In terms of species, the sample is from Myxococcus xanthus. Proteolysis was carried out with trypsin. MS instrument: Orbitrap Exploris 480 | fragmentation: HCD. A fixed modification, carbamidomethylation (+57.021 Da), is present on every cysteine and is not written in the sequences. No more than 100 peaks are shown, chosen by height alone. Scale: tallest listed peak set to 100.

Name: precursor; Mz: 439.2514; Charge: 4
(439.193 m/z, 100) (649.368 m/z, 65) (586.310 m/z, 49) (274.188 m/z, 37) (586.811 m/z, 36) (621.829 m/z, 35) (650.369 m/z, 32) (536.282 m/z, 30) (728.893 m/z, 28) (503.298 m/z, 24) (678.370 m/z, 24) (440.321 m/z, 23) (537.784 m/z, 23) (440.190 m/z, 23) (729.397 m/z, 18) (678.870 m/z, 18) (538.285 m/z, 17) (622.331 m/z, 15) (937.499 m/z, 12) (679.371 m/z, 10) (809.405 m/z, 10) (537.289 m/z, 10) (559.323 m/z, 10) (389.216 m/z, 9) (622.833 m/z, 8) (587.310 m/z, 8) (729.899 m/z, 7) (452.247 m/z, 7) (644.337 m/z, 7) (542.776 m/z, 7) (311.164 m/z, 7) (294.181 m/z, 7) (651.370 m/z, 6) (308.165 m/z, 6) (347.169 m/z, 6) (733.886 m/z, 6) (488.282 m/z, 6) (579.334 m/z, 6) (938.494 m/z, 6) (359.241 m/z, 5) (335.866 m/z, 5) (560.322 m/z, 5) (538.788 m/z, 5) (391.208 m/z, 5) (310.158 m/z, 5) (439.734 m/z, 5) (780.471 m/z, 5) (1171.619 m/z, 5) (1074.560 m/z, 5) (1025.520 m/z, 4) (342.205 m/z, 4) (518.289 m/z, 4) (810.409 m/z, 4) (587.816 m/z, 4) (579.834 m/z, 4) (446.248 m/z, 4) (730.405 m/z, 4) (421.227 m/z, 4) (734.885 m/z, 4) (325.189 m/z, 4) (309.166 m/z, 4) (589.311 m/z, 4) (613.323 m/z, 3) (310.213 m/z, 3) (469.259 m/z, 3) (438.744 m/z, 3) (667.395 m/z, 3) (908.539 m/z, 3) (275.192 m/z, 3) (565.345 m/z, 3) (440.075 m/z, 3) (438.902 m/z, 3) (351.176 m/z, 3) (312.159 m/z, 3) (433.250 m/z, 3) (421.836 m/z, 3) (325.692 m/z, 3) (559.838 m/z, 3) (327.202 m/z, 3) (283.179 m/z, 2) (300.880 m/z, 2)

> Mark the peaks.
{"294.181": "y2", "391.208": "y10³⁺", "452.247": "y4", "537.784": "y9²⁺", "538.285": "y9²⁺ 13C", "538.788": "y9²⁺ 13C2", "586.310": "y10²⁺", "586.811": "y10²⁺ 13C", "587.310": "y10²⁺ 13C2", "587.816": "y10²⁺ 13C3", "621.829": "y11²⁺", "622.331": "y11²⁺ 13C", "622.833": "y11²⁺ 13C2", "678.370": "y12²⁺", "678.870": "y12²⁺ 13C", "679.371": "y12²⁺ 13C2", "728.893": "y13²⁺", "729.397": "y13²⁺ 13C", "729.899": "y13²⁺ 13C2", "730.405": "y13²⁺ 13C3", "809.405": "y7", "810.409": "y7 13C", "937.499": "y8", "1074.560": "y9", "1171.619": "y10"}

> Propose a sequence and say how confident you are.
AILTIAPHKDLESAFK
ID confidence: very strong
Alternative assignments: none in contention

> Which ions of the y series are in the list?
y2, y4, y7, y8, y9, y10, y11, y12 and y13.

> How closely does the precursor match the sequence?
Error in ppm: -0.5 (calculated m/z 439.2516).

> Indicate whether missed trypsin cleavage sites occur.
The number of missed sites is 1: after K9.

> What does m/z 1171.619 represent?
The peak at m/z 1171.619 is assigned to y10, which represents the last 10 residues (PHKDLESAFK), charge 1+.